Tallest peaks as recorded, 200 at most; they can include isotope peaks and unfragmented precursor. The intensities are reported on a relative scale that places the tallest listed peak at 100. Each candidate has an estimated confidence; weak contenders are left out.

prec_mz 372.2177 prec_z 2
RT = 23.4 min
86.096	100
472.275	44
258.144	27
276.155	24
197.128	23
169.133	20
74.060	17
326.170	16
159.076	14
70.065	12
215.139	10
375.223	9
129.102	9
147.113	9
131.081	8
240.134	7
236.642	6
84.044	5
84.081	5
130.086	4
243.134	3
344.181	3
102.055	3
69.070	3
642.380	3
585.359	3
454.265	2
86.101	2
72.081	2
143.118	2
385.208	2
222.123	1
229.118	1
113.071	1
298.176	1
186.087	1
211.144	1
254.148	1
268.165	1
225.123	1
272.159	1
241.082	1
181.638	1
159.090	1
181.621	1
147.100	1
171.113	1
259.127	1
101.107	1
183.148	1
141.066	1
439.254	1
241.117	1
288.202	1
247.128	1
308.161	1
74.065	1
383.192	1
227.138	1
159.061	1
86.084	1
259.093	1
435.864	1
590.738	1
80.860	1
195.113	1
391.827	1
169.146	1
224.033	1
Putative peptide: TGIPVEK
Chance of being right: 99%
Modifications: none | Formula: C33H58N8O11 | Monoisotopic mass: 742.4225 Da | Precursor error: -2.2 ppm | Intensity explained: 88% | Backbone bonds with an ion: 6 of 6 | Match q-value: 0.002
Marked peaks: 86.096 is imm L/I | 472.275 is y4 | 258.144 is y2-H2O | 276.155 is y2 | 197.128 is internal-PV | 169.133 is internal-PV-CO | 74.060 is a1 | 326.170 is internal-PVE | 159.076 is b2 | 70.065 is imm P | 375.223 is y3 | 129.102 is y1-H2O | 147.113 is y1 | 131.081 is a2 | 236.642 is y4(2+) | 84.044 is imm E-H2O | 84.081 is imm K-NH3 | 130.086 is y1-NH3 | 102.055 is imm E | 642.380 is y6 | 585.359 is y5 | 454.265 is y4-H2O | 72.081 is imm V | 143.118 is internal-GI-CO | 229.118 is internal-VE | 211.144 is internal-IP | 254.148 is b3-H2O | 268.165 is internal-GIP | 272.159 is b3 | 171.113 is internal-GI | 259.127 is y2-NH3 | 101.107 is imm K | 183.148 is internal-IP-CO | 141.066 is b2-H2O | 439.254 is internal-IPVE | 308.161 is internal-PVE-H2O

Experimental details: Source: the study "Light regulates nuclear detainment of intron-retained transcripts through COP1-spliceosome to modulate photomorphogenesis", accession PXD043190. Origin (species): Arabidopsis thaliana. Recorded for this sample: genotype: DCS2 overexpression (YFP tag); treatment: immunoprecipitation bait DCS2 (YFP tag). Enzyme: trypsin. How were the spectra acquired? On Orbitrap Fusion, using HCD.